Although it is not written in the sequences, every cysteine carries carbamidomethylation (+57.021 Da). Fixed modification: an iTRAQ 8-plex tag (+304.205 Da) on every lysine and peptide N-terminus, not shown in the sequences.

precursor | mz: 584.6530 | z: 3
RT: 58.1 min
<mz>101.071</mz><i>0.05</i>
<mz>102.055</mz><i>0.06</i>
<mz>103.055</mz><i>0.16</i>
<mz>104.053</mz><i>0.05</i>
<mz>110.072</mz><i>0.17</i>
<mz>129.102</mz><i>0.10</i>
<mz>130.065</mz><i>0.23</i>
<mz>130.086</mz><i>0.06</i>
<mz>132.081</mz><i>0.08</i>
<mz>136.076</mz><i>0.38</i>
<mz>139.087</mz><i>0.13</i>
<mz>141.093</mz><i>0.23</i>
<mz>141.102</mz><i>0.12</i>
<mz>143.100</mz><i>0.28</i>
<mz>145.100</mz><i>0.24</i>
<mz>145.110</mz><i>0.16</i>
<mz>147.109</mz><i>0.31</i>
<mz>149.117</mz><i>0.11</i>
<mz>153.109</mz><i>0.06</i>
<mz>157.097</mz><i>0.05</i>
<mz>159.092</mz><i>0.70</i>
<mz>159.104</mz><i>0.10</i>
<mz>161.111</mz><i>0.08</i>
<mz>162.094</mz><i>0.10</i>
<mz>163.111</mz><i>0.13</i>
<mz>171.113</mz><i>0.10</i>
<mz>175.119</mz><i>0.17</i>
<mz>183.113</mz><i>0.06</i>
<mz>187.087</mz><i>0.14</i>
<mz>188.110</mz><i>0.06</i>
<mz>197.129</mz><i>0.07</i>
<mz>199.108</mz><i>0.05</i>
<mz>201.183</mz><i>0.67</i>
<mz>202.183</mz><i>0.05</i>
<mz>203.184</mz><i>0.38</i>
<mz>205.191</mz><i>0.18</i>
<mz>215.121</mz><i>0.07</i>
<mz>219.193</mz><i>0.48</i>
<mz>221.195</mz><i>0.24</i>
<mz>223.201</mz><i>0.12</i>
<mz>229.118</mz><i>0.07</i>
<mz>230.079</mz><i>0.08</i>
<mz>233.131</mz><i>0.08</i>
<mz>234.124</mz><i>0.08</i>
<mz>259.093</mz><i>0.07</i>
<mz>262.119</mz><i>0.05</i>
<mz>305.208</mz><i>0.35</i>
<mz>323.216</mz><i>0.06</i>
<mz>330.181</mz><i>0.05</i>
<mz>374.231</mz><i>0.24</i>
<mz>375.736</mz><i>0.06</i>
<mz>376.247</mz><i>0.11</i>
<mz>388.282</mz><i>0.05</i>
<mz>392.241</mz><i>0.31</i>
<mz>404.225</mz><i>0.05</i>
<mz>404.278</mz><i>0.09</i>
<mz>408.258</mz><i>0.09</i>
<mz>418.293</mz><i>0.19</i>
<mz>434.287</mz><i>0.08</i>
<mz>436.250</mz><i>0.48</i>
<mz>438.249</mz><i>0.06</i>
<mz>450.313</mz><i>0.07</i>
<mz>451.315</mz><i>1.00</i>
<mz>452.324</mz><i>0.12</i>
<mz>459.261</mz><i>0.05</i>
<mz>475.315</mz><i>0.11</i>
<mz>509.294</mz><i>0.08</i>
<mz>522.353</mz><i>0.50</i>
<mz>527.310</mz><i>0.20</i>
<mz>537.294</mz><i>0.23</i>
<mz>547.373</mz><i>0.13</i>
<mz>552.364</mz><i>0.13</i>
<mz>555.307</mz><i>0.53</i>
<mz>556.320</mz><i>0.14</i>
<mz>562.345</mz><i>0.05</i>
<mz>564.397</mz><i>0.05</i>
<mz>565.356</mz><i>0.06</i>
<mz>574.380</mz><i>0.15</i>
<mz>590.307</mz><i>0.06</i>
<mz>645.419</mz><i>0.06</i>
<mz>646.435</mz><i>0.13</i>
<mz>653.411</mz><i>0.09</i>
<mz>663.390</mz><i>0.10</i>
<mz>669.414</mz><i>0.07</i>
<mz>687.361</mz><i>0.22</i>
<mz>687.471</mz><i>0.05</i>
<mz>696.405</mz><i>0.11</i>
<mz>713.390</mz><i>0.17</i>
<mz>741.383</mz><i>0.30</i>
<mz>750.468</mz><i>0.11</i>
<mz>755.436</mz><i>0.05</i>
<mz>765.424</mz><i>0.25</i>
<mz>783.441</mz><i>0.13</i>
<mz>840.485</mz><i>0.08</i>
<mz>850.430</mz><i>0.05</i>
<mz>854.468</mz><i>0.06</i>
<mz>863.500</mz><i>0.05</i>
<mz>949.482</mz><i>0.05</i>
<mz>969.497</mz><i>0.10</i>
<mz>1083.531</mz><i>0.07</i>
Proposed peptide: SYWLDNFAK
Match probability: 0.99
Alternatives: n/a
Mass error: -7.5 ppm; Intensity explained: 32%; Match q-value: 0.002; Source protein: Mitochondrial adenyl nucleotide antiporter SLC25A24 (SLC25A24, Q6NUK1); Residues: 370-378; Protein's organism: Homo sapiens; Residues whose order the peaks leave open: none
Fragment assignments: Imm-Y = 136.076, Imm-W = 159.092, tag ion = 305.208, b1 = 392.241, y1-17 = 434.287, y1 = 451.315, y2 = 522.353, a2 = 527.310, b2-18 = 537.294, b2 = 555.307, y3 = 669.414, a3 = 713.390, b3 = 741.383, b4 = 854.468, b5 = 969.497, b6 = 1083.531

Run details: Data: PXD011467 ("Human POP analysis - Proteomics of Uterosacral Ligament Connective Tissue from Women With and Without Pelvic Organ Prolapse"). Species sampled: Homo sapiens. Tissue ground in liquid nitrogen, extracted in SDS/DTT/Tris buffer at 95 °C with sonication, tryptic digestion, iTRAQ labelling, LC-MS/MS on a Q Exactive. Experimental condition: material: uterosacral ligament connective tissue. Cleaved with trypsin. Acquisition instrument: Q Exactive.